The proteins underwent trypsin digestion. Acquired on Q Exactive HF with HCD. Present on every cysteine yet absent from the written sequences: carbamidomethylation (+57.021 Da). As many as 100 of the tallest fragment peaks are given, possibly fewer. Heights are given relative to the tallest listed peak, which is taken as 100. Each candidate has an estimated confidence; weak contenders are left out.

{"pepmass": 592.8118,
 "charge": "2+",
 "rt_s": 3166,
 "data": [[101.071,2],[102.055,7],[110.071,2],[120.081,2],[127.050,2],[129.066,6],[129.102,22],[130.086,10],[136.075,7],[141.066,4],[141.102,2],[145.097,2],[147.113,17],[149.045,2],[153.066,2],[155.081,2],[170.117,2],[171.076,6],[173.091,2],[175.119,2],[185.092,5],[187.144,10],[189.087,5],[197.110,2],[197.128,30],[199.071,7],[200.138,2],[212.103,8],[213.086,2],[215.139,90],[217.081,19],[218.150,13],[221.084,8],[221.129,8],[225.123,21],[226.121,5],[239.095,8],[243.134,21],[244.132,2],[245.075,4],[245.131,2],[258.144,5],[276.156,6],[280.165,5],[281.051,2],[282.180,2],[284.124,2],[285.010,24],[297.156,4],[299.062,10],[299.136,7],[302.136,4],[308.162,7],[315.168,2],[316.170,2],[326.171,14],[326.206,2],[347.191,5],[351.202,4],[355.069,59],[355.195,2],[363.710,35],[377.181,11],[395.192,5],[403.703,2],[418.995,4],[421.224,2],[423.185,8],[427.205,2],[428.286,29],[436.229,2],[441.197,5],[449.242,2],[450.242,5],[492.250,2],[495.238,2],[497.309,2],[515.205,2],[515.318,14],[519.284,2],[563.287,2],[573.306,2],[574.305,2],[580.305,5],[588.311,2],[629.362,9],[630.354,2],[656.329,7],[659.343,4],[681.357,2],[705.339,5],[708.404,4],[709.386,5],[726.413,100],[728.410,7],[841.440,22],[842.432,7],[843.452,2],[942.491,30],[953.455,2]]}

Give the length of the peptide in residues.
11 residues in total.

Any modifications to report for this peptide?
None to report.

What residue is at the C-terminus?
K, that is, lysine.

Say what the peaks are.
147.113 y1 +K
218.150 y2 +A
428.286 y4 +PL
515.318 y5 +S
629.362 y6 +N
726.413 y7 +P
363.710 y7 2+
841.440 y8 +D
421.224 y8 2+
942.491 y9 +T
243.134 b2 +EL
129.102 y1-H2O
130.086 y1-NH3
200.138 y2-H2O
497.309 y5-H2O
708.404 y7-H2O
709.386 y7-NH3
355.195 y7-NH3 2+
519.284 y10-H2O 2+
225.123 b2-H2O
326.171 b3-H2O
441.197 b4-H2O
102.055 a1
215.139 a2
185.092 internal SP
189.087 internal TD-CO
199.071 internal TD-H2O
212.103 internal PN
213.086 internal DP
217.081 internal TD
282.180 internal PLA
299.136 internal PNS
580.305 internal PNSPLA

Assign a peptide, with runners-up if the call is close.
ELTDPNSPLAK (very high)

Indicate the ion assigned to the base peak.
mz=726.413; ion=y7; description=the last 7 residues (PNSPLAK), charge 1+

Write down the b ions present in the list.
b2.

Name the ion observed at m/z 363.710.
The signal at m/z 363.710 corresponds to y7 2+, namely the last 7 residues (PNSPLAK), charge 2+.

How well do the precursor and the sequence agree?
Against the calculated m/z of 592.8115, the error is +0.5 ppm.